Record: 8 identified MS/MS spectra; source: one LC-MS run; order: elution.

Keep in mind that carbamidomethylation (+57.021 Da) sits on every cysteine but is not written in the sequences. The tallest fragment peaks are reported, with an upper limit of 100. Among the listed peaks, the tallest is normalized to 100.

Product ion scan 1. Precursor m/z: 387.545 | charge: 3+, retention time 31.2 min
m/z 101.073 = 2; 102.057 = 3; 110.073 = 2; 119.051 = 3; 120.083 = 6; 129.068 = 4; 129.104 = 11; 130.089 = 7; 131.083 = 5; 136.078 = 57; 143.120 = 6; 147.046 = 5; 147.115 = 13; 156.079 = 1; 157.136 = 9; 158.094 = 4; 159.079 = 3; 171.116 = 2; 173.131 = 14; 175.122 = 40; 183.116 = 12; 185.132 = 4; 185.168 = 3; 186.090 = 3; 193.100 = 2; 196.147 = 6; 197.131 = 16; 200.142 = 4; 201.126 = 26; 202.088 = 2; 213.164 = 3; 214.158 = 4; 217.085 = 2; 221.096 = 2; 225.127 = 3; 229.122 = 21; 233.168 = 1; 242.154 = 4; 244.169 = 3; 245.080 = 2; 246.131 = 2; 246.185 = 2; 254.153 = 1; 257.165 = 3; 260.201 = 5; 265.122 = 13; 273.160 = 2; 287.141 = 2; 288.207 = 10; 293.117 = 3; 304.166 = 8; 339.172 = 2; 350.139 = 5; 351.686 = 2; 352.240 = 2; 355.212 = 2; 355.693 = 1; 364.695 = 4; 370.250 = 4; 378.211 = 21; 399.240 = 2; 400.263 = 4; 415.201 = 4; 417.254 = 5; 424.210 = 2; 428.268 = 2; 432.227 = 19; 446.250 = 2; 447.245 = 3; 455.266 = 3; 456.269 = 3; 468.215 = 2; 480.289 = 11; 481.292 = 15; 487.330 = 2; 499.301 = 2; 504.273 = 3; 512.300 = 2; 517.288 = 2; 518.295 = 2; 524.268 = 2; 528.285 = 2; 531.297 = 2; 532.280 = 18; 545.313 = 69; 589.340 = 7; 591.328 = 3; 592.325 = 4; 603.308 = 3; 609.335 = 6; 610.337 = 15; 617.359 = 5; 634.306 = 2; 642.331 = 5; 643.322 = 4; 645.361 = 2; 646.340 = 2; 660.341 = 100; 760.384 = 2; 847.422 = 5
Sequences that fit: {"ISLSNAQHYK": "firm, 99%"}
PTMs: none | Theoretical neutral mass: 1159.5986 Da | Intensity explained: 21% | Order not fixed by the main ion series: A6-Q7, H8-Y9
Fragment assignments:
101.073	imm. Q
110.073	imm. H
129.104	y1-H2O
130.089	y1-NH3
136.078	imm. Y
147.115	y1
173.131	a2
183.116	b2-H2O
201.126	b2
424.210	y7++
447.245	y3
524.268	y9++
646.340	y5
760.384	y6
847.422	y7

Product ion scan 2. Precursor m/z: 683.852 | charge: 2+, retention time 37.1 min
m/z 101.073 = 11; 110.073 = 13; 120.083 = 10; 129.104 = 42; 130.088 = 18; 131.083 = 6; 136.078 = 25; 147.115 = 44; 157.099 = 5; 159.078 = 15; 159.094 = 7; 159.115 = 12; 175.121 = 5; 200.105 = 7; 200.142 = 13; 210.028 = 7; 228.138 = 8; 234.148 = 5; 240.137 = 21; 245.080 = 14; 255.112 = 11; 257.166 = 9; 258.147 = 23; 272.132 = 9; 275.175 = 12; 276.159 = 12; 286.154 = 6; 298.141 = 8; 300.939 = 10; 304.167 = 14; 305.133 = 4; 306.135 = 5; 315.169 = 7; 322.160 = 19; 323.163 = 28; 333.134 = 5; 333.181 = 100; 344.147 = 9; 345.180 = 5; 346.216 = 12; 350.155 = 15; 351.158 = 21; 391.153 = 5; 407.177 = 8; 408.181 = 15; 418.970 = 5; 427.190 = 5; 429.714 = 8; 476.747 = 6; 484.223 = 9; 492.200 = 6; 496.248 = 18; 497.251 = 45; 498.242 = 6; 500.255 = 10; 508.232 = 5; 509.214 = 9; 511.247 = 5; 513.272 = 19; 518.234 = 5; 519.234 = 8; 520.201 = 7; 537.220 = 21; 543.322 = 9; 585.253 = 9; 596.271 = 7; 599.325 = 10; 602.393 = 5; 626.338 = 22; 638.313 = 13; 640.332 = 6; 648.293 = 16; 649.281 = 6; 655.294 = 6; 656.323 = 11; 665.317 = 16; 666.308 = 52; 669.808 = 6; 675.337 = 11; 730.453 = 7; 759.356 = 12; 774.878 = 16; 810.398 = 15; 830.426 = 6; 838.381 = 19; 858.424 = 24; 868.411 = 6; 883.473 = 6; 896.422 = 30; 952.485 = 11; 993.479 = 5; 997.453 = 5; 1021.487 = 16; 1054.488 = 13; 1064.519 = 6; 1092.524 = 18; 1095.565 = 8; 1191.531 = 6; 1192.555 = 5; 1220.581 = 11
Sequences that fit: {"DRPDFQVYAQK": "firm, 99%"}
PTMs: none | Theoretical neutral mass: 1365.6677 Da | Intensity explained: 29% | Order not fixed by the main ion series: P3-D4, F5-Q6
Fragment assignments:
101.073	imm. Q
120.083	imm. F
129.104	y1-H2O
130.088	y1-NH3
136.078	imm. Y
147.115	y1
255.112	b2-NH3
257.166	y2-H2O
258.147	y2-NH3
275.175	y2
346.216	y3
429.714	b7++
484.223	b4
511.247	b8++
626.338	y10++
675.337	precursor-NH3++
759.356	b6
830.426	a7
858.424	b7
883.473	y7
1021.487	b8
1092.524	b9
1095.565	y9
1220.581	b10

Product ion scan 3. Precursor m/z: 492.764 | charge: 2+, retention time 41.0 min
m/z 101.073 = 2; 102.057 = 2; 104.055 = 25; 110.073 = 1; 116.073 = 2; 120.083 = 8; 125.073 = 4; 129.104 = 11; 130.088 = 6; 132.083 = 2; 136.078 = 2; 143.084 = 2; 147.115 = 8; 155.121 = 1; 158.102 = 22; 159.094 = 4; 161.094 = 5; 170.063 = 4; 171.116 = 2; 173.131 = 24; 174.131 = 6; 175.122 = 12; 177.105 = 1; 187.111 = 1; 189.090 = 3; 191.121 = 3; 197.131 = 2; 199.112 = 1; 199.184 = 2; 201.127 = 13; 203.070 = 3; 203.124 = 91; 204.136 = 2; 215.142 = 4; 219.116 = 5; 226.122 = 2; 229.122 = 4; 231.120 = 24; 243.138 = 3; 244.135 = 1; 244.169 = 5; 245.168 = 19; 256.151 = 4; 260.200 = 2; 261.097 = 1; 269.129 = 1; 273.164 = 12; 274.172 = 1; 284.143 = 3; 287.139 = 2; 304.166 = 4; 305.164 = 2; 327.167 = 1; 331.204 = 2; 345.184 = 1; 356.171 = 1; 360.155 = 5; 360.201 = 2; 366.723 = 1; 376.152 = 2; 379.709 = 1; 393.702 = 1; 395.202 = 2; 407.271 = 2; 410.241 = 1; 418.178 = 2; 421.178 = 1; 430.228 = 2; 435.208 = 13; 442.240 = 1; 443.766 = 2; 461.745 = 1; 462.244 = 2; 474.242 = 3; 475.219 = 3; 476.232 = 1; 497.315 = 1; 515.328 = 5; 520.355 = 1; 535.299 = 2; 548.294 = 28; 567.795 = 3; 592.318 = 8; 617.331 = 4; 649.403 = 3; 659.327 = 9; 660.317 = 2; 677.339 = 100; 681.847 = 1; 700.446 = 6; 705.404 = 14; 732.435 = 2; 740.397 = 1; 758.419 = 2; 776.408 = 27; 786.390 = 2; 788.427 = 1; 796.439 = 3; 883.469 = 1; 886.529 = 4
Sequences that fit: {"TSM(+15.99)EIFIK": "good, 90%"}
PTMs: oxidation on M3 | Theoretical neutral mass: 983.4998 Da | Intensity explained: 13% | Order not fixed by the main ion series: none
Fragment assignments:
102.057	imm. E
104.055	imm. M
120.083	imm. F
129.104	y1-H2O
130.088	y1-NH3
147.115	y1
161.094	a2
189.090	b2
260.200	y2
407.271	y3
410.241	y7-CH4SO++
442.240	y7++
520.355	y4
649.403	y5
732.435	y6-CH4SO
796.439	y6
883.469	y7

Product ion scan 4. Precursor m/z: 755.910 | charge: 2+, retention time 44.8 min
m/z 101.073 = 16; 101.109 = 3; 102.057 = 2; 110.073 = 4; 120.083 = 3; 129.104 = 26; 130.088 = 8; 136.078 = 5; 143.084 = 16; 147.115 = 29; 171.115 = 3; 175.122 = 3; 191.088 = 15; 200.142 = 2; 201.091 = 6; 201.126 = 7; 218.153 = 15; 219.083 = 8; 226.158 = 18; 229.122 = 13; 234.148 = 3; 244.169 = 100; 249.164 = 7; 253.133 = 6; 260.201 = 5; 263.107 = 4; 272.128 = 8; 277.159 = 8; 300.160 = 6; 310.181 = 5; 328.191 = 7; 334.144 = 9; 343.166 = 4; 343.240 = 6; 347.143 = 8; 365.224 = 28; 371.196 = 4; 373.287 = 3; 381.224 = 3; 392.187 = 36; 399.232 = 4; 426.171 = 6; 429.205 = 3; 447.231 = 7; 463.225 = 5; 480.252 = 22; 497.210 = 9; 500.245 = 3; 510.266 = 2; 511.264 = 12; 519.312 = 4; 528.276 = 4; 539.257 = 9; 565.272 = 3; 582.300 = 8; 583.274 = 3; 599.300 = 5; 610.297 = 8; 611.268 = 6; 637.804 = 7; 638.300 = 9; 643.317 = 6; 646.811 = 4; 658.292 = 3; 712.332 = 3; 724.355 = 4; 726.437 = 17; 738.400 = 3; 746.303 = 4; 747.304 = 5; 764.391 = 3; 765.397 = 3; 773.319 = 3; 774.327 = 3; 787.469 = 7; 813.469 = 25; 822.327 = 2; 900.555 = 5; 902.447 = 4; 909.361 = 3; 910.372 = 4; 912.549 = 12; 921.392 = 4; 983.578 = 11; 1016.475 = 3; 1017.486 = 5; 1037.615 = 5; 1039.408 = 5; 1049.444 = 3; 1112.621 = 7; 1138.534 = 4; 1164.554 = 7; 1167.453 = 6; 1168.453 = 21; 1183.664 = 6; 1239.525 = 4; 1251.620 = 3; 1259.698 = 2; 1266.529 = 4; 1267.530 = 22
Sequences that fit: {"AAEAMHITSPELLK": "good, 90%"}
PTMs: none | Theoretical neutral mass: 1509.7861 Da | Intensity explained: 18% | Order not fixed by the main ion series: T8-E11
Fragment assignments:
101.109	imm. K
102.057	imm. E
110.073	imm. H
129.104	y1-H2O
130.088	y1-NH3
143.084	b2
147.115	y1
260.201	y2
272.128	b3
343.166	b4
373.287	y3
519.312	y9++
583.274	a6
611.268	b6
724.355	b7
787.469	y7
900.555	y8
1037.615	y9
1138.534	b11
1251.620	b12

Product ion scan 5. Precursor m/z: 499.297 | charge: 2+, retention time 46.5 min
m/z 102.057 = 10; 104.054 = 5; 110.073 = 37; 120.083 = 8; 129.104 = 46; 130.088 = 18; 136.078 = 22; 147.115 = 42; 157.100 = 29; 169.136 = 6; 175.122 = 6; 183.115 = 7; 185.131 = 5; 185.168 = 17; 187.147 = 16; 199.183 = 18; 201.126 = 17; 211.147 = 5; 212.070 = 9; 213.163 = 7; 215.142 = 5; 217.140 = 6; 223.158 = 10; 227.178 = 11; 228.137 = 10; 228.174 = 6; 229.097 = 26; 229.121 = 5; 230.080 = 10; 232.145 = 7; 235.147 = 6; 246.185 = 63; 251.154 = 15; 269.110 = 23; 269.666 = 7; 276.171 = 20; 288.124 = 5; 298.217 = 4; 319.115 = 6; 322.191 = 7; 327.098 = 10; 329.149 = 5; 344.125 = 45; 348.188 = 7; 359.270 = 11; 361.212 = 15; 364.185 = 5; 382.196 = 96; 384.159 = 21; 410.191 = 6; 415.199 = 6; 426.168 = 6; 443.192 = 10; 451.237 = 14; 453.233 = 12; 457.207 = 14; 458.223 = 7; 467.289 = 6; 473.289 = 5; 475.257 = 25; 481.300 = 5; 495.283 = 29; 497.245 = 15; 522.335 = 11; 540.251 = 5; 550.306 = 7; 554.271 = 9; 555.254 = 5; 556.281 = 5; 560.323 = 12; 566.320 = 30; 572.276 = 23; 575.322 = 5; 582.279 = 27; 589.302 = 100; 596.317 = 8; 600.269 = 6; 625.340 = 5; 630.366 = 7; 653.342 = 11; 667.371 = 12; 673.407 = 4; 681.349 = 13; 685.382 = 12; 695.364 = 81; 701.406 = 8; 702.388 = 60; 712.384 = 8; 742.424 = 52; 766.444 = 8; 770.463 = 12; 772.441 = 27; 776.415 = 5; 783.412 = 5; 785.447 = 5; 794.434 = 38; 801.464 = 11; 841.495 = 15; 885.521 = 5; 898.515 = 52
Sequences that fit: {"VGVGYYLVK": "firm, 99%"}
PTMs: none | Theoretical neutral mass: 996.5644 Da | Intensity explained: 24% | Order not fixed by the main ion series: G4-Y5
Fragment assignments:
129.104	a2
130.088	y1-NH3
136.078	imm. Y
147.115	y1
157.100	b2
228.174	a3
246.185	y2
359.270	y3
384.159	internal-GYY
497.245	internal-GYYL
522.335	y4
742.424	y6
841.495	y7
898.515	y8
Probably mixed in: IMHIAEVLNNDVK [z=3] - y3 361.212, b3 382.196, y4 475.257, b4 495.283, b5 566.320, y5 589.302, b6 695.364, y6 702.388, b7 794.434

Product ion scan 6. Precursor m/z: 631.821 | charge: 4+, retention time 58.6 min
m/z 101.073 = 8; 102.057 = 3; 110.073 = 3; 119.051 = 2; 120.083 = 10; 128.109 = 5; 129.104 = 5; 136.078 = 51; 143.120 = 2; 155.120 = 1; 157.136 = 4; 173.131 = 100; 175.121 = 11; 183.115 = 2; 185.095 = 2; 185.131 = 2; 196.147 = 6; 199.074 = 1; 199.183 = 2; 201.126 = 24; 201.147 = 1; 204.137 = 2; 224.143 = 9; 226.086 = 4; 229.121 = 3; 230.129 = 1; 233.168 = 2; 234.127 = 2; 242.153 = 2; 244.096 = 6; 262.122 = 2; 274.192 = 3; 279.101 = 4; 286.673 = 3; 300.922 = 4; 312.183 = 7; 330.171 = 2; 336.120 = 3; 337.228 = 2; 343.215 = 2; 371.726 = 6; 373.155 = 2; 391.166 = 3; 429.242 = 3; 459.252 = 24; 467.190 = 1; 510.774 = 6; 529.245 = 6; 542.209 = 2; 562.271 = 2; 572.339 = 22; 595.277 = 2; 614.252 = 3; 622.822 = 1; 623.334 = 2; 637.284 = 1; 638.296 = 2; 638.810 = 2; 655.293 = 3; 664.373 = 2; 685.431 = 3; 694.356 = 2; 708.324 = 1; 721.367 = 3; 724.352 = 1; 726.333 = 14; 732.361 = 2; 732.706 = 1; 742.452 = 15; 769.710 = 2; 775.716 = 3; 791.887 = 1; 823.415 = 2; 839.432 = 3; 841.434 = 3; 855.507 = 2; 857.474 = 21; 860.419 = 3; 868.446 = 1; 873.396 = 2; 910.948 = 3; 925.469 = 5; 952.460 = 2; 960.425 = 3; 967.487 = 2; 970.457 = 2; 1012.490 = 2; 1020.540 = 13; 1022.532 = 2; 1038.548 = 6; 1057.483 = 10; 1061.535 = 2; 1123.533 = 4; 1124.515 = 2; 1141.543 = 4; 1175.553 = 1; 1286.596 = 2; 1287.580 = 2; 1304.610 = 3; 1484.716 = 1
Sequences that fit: {"TVENFLTHVENGYYDGLIFHR": "firm, 99%"}
PTMs: none | Theoretical neutral mass: 2523.2183 Da | Intensity explained: 65% | Order not fixed by the main ion series: T1-V2, H8-Y13
Fragment assignments:
102.057	imm. E
110.073	imm. H
120.083	imm. F
136.078	imm. Y
173.131	a2
175.121	y1
183.115	b2-H2O
201.126	b2
226.086	internal-EN-H2O
229.121	internal-VE
230.129	y3++
234.127	internal-NF-CO
244.096	internal-EN
262.122	internal-NF
279.101	internal-YD
286.673	y4++
312.183	y2
330.171	b3
336.120	internal-YDG
343.215	y5++
371.726	y6++
373.155	internal-ENF-H2O
391.166	internal-ENF
429.242	y7++
459.252	y3
510.774	y8++
572.339	y4
694.356	y17+++
742.452	y6
857.474	y7
860.419	y14++
910.948	y15++
967.487	y16++
1020.540	y8

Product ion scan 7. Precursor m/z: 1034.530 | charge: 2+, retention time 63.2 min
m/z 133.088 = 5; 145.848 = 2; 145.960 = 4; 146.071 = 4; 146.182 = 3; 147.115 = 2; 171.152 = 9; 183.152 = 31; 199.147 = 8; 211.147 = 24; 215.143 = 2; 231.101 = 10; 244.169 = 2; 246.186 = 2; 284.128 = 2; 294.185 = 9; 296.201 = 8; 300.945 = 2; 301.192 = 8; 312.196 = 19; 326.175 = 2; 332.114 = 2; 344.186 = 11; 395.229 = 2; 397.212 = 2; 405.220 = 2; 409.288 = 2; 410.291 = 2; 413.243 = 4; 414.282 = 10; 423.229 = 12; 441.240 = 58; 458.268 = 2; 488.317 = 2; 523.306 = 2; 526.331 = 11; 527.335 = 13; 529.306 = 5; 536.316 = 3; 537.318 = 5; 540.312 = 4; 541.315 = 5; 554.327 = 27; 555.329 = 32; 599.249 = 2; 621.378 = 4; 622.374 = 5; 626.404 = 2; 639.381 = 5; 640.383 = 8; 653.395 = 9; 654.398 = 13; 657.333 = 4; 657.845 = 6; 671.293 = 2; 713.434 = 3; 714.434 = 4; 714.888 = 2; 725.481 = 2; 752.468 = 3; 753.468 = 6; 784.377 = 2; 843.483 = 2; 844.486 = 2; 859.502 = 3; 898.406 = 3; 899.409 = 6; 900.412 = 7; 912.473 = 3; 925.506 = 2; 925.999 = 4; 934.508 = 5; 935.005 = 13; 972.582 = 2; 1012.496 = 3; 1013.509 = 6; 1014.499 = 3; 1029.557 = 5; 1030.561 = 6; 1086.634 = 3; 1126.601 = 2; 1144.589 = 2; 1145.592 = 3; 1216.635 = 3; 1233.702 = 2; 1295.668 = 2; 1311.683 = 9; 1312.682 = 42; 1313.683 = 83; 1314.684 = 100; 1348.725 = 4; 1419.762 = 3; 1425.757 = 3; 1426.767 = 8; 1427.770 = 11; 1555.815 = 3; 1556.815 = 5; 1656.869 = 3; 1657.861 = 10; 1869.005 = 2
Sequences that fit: {"GFTDDLADFNLSANVLEVK": "good, 90%"}
PTMs: none | Theoretical neutral mass: 2067.0161 Da | Intensity explained: 3% | Order not fixed by the main ion series: G1-L6, S12-V15, L16-E17
Fragment assignments:
147.115	y1
246.186	y2
488.317	y4
859.502	y8
972.582	y9
1086.634	y10
1233.702	y11
1348.725	y12
1419.762	y13

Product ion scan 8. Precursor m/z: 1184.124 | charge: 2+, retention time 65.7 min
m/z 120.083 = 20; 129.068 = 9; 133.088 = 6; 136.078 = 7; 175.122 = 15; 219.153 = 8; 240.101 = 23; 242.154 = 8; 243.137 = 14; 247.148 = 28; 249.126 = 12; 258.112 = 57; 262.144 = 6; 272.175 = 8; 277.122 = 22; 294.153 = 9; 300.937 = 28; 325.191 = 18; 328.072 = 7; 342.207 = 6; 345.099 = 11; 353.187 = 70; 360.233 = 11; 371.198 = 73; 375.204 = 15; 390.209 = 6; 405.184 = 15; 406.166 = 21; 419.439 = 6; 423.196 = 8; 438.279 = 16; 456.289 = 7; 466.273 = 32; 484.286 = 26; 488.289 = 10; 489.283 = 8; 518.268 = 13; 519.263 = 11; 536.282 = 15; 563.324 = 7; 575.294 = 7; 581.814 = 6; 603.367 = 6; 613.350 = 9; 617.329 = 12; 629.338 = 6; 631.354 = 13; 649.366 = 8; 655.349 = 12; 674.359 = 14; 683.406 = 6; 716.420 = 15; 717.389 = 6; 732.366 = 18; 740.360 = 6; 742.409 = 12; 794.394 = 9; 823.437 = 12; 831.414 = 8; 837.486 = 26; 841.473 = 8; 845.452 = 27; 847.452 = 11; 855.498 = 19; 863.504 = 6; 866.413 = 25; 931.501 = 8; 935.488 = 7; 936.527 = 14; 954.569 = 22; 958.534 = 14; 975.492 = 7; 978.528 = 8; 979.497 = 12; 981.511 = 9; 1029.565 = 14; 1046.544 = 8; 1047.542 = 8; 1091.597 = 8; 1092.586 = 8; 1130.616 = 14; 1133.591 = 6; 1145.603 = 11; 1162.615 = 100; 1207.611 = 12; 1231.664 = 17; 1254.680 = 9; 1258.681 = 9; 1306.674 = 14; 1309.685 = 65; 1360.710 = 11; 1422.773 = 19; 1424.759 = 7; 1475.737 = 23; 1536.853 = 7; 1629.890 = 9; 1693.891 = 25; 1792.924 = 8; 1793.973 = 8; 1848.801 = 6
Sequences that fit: {"VFLEGQPVDQYIDTLLLEM(+15.99)K": "firm, 99%"}
PTMs: oxidation on M19 | Theoretical neutral mass: 2366.2080 Da | Intensity explained: 19% | Order not fixed by the main ion series: V1-F2, G5-Q6, P7-Q10, Y11-I12, T14-L15, M19-K20
Fragment assignments:
120.083	imm. F
136.078	imm. Y
219.153	a2
247.148	b2
277.122	y2-NH3
294.153	y2
360.233	b3
405.184	y3-H2O
406.166	y3-NH3
423.196	y3
489.283	b4
518.268	y4-H2O
536.282	y4
631.354	y5-H2O
649.366	y5
674.359	b6
847.452	y14++
863.504	y7
978.528	y8
1254.680	y10
1629.890	y14-CH4SO
1693.891	y14
Probably mixed in: ALGFSTDQEIVDLIGDNEYLR [z=2] - y1 175.122, b3 242.154, y7 866.413, y8 979.497, y9 1092.586, y10 1207.611, y11 1306.674

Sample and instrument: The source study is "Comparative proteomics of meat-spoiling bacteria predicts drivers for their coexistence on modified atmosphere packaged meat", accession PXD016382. The sample: material: bacterial cells; medium: meat simulation medium; time: exponential growth phase. The proteins underwent trypsin digestion. Instrument and fragmentation method: Q Exactive HF-X, HCD.